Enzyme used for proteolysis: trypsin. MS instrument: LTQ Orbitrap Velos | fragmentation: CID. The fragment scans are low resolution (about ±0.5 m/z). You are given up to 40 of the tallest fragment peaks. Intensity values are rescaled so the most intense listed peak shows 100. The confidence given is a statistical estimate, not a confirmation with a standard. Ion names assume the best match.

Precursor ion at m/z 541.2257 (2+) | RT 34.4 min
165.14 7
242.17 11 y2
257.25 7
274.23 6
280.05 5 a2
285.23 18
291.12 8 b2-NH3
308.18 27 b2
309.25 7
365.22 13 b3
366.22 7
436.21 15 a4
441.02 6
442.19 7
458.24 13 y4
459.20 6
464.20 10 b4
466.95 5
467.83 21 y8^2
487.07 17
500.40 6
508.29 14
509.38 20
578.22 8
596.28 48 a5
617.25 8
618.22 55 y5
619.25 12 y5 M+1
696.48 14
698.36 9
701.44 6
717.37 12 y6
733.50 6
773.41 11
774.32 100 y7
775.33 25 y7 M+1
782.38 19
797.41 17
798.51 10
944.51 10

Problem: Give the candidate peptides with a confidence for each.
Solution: {"FC[+57.0215]GVC[+57.0215]TDGR[+10.0083]": "very high"}

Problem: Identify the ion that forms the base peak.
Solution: m/z 774.32, ion y7, the last 7 residues (GVCTDGR), charge 1+.

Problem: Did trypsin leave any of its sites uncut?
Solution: No missed sites.